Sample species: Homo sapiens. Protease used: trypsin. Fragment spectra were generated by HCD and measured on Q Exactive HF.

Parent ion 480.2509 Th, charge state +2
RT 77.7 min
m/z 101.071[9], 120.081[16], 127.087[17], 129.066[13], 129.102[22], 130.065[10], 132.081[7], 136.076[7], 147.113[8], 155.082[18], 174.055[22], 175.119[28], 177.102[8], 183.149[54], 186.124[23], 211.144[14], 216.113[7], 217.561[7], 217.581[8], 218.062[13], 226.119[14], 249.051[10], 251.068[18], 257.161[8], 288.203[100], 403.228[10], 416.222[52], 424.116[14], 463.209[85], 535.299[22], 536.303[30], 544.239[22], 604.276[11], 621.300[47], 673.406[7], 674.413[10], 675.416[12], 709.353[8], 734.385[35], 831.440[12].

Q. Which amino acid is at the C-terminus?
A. R (arginine).

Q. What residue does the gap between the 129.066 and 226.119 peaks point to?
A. Difference 97.053, in line with proline (P) (residue mass 97.053).

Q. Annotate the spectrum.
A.
y2: 288.203
y6++: 416.222
y4: 621.300
y5: 734.385
y1: 175.119
int. PIW(diox)D: 544.239
b3: 226.119
b2: 129.066
y6: 831.440
y4-NH3: 604.276
y3: 403.228
a2: 101.071

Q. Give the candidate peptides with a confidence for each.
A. AGPIW(diox)DLR (good)

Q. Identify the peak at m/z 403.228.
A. Identity of m/z 403.228: y3 - the last 3 residues (DLR), charge 1+.

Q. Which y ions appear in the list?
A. y1, y2, y3, y4, y5 and y6.

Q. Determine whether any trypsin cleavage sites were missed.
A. The peptide contains none.

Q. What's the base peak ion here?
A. That's y2 at m/z 288.203, in other words the last 2 residues (LR), charge 1+.